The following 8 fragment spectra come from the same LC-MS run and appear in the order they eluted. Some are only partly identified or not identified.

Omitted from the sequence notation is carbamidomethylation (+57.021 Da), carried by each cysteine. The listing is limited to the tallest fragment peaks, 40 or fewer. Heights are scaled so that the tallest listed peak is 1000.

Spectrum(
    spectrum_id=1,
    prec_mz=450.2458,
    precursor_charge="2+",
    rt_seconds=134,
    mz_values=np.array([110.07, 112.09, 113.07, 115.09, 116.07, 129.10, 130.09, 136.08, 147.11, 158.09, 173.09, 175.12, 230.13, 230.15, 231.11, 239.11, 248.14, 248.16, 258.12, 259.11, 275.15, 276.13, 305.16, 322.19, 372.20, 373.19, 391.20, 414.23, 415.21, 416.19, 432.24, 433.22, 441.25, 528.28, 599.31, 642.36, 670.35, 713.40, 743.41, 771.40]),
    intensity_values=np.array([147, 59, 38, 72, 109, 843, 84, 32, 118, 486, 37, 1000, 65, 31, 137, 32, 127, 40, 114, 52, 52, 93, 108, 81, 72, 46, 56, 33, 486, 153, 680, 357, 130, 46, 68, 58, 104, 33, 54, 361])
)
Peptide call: no confident match

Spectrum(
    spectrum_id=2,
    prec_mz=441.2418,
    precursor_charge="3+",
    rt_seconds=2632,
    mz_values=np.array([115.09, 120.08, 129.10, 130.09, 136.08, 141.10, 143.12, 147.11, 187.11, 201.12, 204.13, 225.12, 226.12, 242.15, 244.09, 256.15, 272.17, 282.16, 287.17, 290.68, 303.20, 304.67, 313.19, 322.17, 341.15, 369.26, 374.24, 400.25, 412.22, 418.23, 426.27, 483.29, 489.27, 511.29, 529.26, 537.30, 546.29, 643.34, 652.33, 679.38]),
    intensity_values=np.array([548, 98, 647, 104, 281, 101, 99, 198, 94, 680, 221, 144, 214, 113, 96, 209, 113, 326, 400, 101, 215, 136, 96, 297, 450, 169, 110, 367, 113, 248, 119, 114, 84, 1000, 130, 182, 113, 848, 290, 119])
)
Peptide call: unknown

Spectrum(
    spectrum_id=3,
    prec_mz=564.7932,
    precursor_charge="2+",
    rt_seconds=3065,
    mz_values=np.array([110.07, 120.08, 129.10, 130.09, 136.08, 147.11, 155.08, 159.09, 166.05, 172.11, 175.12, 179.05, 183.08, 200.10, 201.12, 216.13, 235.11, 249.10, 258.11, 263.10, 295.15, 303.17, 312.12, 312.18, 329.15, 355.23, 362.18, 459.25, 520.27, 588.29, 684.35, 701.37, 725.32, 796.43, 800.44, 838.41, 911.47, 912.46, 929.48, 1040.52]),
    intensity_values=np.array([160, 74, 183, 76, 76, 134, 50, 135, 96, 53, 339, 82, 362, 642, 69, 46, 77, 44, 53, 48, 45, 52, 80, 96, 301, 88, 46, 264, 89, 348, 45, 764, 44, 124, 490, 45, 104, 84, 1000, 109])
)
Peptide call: AQEVLEFHR
Match probability: 99%
Share of listed intensity explained: 78%
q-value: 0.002
Order not shown by the fragments: A1-Q2
Peaks accounted for: y7 929.48, y5 701.37, b2 200.10, y6 800.44, b2-NH3 183.08, y4 588.29, y1 175.12, b3 329.15, y3 459.25, imm H 110.07, y8-NH3 1040.52, y7-H2O 911.47, y2 312.18, y8-H2O++ 520.27, y7-NH3 912.46, b3-NH3 312.12, imm F 120.08, internal QE 258.11, a2 172.11, y2-NH3 295.15, y5-NH3 684.35

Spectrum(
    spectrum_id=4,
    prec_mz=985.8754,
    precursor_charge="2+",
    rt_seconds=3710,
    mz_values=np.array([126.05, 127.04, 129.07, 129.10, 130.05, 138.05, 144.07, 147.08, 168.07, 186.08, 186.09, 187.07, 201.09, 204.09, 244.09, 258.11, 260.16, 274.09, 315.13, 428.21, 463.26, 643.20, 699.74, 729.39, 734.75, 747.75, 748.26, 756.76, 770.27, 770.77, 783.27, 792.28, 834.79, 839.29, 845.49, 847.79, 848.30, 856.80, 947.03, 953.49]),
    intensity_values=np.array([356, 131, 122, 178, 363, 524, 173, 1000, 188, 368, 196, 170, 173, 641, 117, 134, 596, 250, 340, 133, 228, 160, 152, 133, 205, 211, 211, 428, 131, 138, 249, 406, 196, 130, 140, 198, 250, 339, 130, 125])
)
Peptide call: unassigned

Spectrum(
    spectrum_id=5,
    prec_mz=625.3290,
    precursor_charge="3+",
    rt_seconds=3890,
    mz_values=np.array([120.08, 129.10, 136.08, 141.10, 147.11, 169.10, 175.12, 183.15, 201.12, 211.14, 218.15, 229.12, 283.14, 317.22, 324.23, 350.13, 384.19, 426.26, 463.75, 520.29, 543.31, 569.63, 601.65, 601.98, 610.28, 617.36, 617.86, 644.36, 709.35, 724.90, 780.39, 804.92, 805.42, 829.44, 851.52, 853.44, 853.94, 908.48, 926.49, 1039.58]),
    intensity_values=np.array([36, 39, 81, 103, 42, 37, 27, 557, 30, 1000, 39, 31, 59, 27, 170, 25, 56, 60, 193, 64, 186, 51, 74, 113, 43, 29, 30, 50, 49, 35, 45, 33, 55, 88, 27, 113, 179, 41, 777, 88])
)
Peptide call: APPCGASPGLDGGPLRPVR
Match probability: 90%
Share of listed intensity explained: 19%
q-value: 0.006
Order not shown by the fragments: G5-S7, P8-D11, G12-V18
Peaks accounted for: y17++ M+1 853.94, y18+++ M+1 601.98, y17++ 853.44, a2 141.10, y18+++ 601.65, y8++ 426.26, y16++ M+1 805.42, b2 169.10, y15++ 724.90, y16++ 804.92, y12++ M+1 617.86, y12++ 617.36, y8 851.52, y1 175.12

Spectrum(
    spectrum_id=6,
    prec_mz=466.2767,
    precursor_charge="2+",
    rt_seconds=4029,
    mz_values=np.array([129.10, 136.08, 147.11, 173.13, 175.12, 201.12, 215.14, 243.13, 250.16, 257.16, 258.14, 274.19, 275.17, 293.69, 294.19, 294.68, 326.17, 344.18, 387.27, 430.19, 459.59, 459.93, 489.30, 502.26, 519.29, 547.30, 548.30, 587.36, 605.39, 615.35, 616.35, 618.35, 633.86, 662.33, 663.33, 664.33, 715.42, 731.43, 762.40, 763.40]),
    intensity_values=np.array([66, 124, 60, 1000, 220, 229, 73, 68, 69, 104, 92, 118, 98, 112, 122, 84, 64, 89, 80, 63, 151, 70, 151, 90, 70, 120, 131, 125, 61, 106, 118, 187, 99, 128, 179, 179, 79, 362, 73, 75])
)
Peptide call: SLLETLQK
Match probability: 90%
Share of listed intensity explained: 46%
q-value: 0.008
Order not shown by the fragments: S1-L2, T5-L6
Peaks accounted for: a2 173.13, y6 731.43, b2 201.12, y5 618.35, y4 489.30, y2-H2O 257.16, y2 275.17, y2-NH3 258.14, internal LET 344.18, y1-H2O 129.10, internal LET-H2O 326.17, y1 147.11

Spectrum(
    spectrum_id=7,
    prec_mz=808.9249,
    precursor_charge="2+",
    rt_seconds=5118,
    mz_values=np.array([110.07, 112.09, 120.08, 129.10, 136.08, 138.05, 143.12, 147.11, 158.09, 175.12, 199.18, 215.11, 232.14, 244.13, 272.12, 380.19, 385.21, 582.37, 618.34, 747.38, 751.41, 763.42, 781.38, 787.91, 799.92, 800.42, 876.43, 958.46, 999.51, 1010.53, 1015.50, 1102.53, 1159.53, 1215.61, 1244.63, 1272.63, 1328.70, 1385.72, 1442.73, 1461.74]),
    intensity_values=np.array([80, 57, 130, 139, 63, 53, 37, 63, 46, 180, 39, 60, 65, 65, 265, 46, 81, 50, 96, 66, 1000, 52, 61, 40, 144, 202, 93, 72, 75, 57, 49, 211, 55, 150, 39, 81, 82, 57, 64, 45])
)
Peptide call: DGVLLSREECLLGR
Match probability: 99%
Share of listed intensity explained: 76%
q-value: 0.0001
Order not shown by the fragments: G2-V3, L5-R7
Peaks accounted for: y13++ 751.41, b3 272.12, y9-NH3 1102.53, parent-NH3++ 800.42, y1 175.12, y10-NH3 1215.61, parent-H2O++ 799.92, y5 618.34, y7 876.43, y11-NH3 1328.70, b4 385.21, b11 1272.63, b9 999.51, y6 747.38, a3 244.13, y2 232.14, b13 1442.73, y2-NH3 215.11, b12 1385.72, imm R-NH3 112.09, b10 1159.53, y8-NH3 1015.50, y1-NH3 158.09, a11 1244.63

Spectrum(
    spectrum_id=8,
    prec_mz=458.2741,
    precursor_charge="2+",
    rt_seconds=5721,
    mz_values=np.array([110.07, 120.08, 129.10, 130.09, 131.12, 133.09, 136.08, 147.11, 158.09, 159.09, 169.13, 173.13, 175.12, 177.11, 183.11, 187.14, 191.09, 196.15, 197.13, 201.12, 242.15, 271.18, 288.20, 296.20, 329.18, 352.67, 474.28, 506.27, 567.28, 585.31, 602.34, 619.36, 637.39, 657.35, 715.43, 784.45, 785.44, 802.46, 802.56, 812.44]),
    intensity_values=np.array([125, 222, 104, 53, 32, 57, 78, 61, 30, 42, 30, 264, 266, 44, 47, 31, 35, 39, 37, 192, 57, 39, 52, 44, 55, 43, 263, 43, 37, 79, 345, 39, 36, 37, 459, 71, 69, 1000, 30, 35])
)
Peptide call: ISLQWLR
Match probability: 95%
Share of listed intensity explained: 73%
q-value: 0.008
Order not shown by the fragments: none
Peaks accounted for: y6 802.46, y5 715.43, y4 602.34, y1 175.12, a2 173.13, y3 474.28, b2 201.12, y4-NH3 585.31, y6-H2O 784.45, y6-NH3 785.44, internal LQ 242.15, internal SLQ 329.18, y2 288.20, b2-H2O 183.11, b3-H2O 296.20, imm W 159.09, y2-NH3 271.18, y1-NH3 158.09

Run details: Sample: Bos taurus. Rod outer segments in LiP buffer, calmodulin titration, 5 min proteinase K or water, boiled, deoxycholate, TCEP/iodoacetamide, trypsin/Lys-C, C18 cleanup; Easy-nLC 1200 C18 120 min gradient, Orbitrap Exploris 480, 41-window DIA; pooled DDA for library. Recorded for this sample: material: rod outer segment membranes. Protease: trypsin. Acquisition: HCD on Orbitrap Exploris 480.